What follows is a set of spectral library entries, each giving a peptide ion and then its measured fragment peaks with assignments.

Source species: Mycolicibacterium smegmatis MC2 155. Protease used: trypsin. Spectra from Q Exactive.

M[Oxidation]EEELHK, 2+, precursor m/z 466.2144
70.066	261	?
72.081	106	?
74.061	518	?
84.045	595	Imm-E-H2O
84.082	755	Imm-K-NH3
86.097	432	Imm-L/I
88.022	86	?
88.040	76	?
88.051	63	?
102.056	537	Imm-E
110.072	999	Imm-H
112.087	71	?
120.081	165	?
128.071	103	?
129.066	150	?
129.103	608	y1-H2O
130.087	417	y1-NH3
136.076	630	?
145.098	57	?
147.113	604	y1
150.055	67	?
152.071	186	?
156.077	182	?
157.061	56	?
159.100	62	?
167.082	64	?
175.119	449	?
185.092	230	?
195.077	54	?
213.087	94	b2-CH4SO
217.083	54	?
230.077	55	?
231.113	241	?
232.141	56	?
240.134	95	?
249.089	145	a2
249.161	216	?
251.151	127	?
258.146	234	?
265.155	92	?
266.160	209	y2-H2O
276.155	113	?
277.086	108	b2
284.171	226	y2
315.204	75	?
330.125	63	?
347.163	120	?
350.638	157	?
359.645	181	?
368.898	55	?
387.161	67	?
389.179	57	?
391.182	83	?
397.254	66	y3
398.121	55	?
403.705	64	?
404.190	336	?
434.214	224	precursor-CH4SO²⁺
509.242	55	?
517.275	107	?
637.327	60	y5-H2O
655.337	161	y5
680.333	150	?
766.365	75	y6-H2O
Confidence: firm

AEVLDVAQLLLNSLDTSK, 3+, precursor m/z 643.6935
133.087	160	?
147.114	127	y1
155.082	140	?
160.044	501	?
167.072	491	?
171.114	71	int VA
173.093	619	a2
173.129	75	int SL-CO
183.115	79	int SL-H2O
185.166	112	int VL-CO
187.109	153	int DV-CO
199.182	217	int LL-CO
200.104	263	int AQ
201.068	72	?
201.088	999	b2
201.126	129	int SL
202.087	76	?
213.161	85	int VL
215.104	168	int DV
215.129	251	?
227.177	164	int LL
228.135	104	int LN
229.120	201	int EV
234.146	220	y2
286.142	129	int DVA
297.157	132	int LNS-H2O
299.173	117	int VAQ
300.157	430	b3
313.189	132	int AQL
315.168	167	int LNS
328.189	415	int VLD
333.093	302	?
335.194	429	y3
399.226	115	int LDVA
413.241	74	b4
414.200	113	int DVAQ
415.183	90	?
430.194	83	int NSLD
432.213	107	y4-H2O
450.223	413	y4
486.220	80	?
510.258	145	b5-H2O
527.287	180	?
528.271	245	b5
563.307	225	y5
599.308	106	?
609.325	76	b6-H2O
626.351	80	?
627.339	302	b6
632.330	82	y6-H2O
640.373	92	?
650.339	424	y6
698.378	187	b7
746.369	100	y7-H2O
747.359	249	y7-NH3
764.383	880	y7
826.436	195	b8
859.459	103	y8-H2O
860.445	150	y8-NH3
877.468	877	y8
939.524	120	b9
973.536	73	?
990.554	434	y9
1103.638	213	y10
Confidence: firm

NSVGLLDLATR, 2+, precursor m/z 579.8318
84.046	191	?
84.082	318	?
86.098	999	Imm-L/I
87.080	139	?
101.072	80	?
102.056	153	?
112.088	187	Imm-R-NH3
115.088	84	?
120.082	454	?
129.103	348	?
130.087	145	?
141.103	90	?
147.114	214	?
157.109	147	y1-H2O
159.114	241	?
174.089	149	a2
174.136	145	?
175.120	178	y1
184.073	87	b2-H2O
185.166	123	?
187.109	99	?
201.125	155	?
202.084	171	b2
213.161	80	?
215.119	79	?
215.141	90	?
217.135	85	?
233.166	85	?
245.078	248	?
251.171	320	?
258.146	267	?
263.105	185	?
268.180	95	?
276.157	204	?
278.194	91	?
283.142	78	b3-H2O
285.205	169	?
285.681	101	?
294.687	94	?
299.680	83	?
301.153	89	b3
335.215	165	?
344.220	378	?
358.166	107	?
376.189	97	?
389.241	95	?
392.148	208	?
393.755	120	?
432.237	157	?
443.255	94	?
460.292	243	y4
501.337	103	?
505.231	114	?
518.285	104	?
575.320	122	y5
598.350	88	?
633.313	123	?
687.434	130	?
688.405	150	y6
715.433	127	?
780.381	179	?
858.510	319	y8
893.470	122	?
957.579	89	y9
Confidence: firm

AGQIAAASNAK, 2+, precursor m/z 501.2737
70.066	324	?
72.082	142	?
74.061	41	?
75.056	58	?
84.045	238	Imm-Q-NH3
84.082	144	Imm-K-NH3
86.097	289	Imm-L/I
101.072	999	a2
112.088	45	?
115.087	70	int AA-CO
128.082	45	?
129.066	413	b2
129.102	178	y1-H2O
130.087	49	y1-NH3
143.081	156	int AA
146.092	212	?
147.113	130	y1
157.134	41	int IA-CO
158.092	59	int GQ-CO
169.134	328	?
171.112	53	?
173.129	168	?
175.119	160	?
185.128	87	int IA
186.087	252	int GQ
196.145	91	?
197.129	444	?
200.139	42	y2-H2O
201.123	59	y2-NH3
202.083	42	int SN
214.119	97	int AAA
214.155	75	int QI-CO
218.150	114	y2
229.130	104	a3
242.150	60	int QI
254.148	89	?
256.166	50	int IAA
257.125	556	b3
273.119	70	int ASN
282.217	56	?
283.140	83	?
315.166	83	y3-NH3
325.187	81	?
328.161	67	?
332.193	102	y3
342.213	67	a4
344.156	51	int AASN
348.710	58	?
370.208	53	b4
374.213	74	?
387.201	37	?
396.225	38	?
397.183	42	?
398.167	44	?
402.200	43	y4-NH3
415.194	41	?
419.225	141	y4
428.238	79	y9-H2O²⁺
441.255	69	?
473.284	37	?
490.263	166	y5
561.299	250	y6
632.336	527	y7
745.418	157	y8
Confidence: firm